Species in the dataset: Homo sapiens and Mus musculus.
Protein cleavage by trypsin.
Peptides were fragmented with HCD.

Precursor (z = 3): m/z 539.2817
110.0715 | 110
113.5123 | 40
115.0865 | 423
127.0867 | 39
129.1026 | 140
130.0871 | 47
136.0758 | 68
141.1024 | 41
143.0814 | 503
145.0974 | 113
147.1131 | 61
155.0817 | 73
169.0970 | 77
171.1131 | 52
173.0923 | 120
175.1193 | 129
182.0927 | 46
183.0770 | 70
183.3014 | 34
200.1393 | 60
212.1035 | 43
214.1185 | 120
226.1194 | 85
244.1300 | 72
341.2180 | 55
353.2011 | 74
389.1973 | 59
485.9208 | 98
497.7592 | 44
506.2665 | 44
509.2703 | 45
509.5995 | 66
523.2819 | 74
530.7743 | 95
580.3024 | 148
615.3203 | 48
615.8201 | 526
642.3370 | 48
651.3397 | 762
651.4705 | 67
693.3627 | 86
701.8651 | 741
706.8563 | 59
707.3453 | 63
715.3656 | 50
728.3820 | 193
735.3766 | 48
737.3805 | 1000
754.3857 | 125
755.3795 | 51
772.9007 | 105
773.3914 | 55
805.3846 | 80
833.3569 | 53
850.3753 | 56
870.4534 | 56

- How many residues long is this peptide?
  Residue count: 16.

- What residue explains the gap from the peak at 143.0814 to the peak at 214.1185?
  A gap of 71.0371 fits alanine (A), residue mass 71.0371.

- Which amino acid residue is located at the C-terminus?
  It is arginine (R).

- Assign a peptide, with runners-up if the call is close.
  * AAATAANTGPRQPFSR [0.99]

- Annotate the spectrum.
  a2: 115.0865
GP-CO internal: 127.0867
b2: 143.0814
AT-CO internal: 145.0974
GP internal: 155.0817
AT internal: 173.0923
y1: 175.1193
b3: 214.1185
QP internal: 226.1194
AAT internal: 244.1300
y9++: 523.2819
y10++: 580.3024
y11++: 615.8201
y12-H2O++: 642.3370
y12++: 651.3397
y13++: 701.8651
y14-H2O++: 728.3820
y14++: 737.3805
y15++: 772.9007
y7-NH3: 870.4534